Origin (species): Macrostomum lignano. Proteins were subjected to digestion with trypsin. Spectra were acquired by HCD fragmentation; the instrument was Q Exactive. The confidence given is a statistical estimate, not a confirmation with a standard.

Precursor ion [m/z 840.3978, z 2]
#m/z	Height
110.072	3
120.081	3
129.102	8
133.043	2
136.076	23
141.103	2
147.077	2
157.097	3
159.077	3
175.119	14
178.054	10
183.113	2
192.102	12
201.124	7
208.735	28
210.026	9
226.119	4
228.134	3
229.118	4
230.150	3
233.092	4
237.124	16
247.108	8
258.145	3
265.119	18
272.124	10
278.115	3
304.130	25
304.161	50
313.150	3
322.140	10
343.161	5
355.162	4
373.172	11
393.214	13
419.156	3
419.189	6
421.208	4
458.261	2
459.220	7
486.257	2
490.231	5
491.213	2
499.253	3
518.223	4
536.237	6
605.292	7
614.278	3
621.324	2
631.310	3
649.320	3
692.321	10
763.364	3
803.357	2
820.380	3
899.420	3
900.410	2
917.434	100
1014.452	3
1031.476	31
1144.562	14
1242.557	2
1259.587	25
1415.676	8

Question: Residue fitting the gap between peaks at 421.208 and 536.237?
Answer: The difference is 115.029, which corresponds to aspartate (D), residue mass 115.027.

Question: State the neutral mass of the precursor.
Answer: Taking the proton mass 1.00728 off the m/z and then multiplying by 2 gives 1678.781 Da.

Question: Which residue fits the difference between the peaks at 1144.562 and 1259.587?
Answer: The observed gap, 115.025, agrees with the residue mass of aspartate (D), 115.027.

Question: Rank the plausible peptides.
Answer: YTGVDLNPQSSVDER
Est. probability: 99%

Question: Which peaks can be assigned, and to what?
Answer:
int GV-CO 129.102
Y immonium 136.076
int GV 157.097
int TG 159.077
y1 175.119
int DL-CO 201.124
int PQ 226.119
int LN 228.134
int DL 229.118
a2 237.124
b2-H2O 247.108
int TGV 258.145
b2 265.119
int GVD 272.124
b3-H2O 304.130
y2 304.161
int PQS 313.150
b3 322.140
int DLN 343.161
int TGVD 373.172
a4 393.214
y3 419.189
b4 421.208
y8++ 459.220
int PQSSV 499.253
b5-H2O 518.223
b5 536.237
y5 605.292
int PQSSVD 614.278
a6 621.324
b6-H2O 631.310
b6 649.320
y6 692.321
b7 763.364
y7-NH3 803.357
y7 820.380
y8-H2O 899.420
y8-NH3 900.410
y8 917.434
y9-NH3 1014.452
y9 1031.476
y10 1144.562
y11-NH3 1242.557
y11 1259.587
y13 1415.676

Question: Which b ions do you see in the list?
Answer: b2, b3, b4, b5, b6 and b7.

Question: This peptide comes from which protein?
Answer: JmjC domain-containing protein (A0A1I8FX82), residues 604 to 618; the same sequence is also encoded elsewhere (other genes: 4).

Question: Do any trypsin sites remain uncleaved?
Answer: No missed sites.

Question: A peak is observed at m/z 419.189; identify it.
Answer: m/z 419.189 is identified as y3, representing the last 3 residues (DER), charge 1+.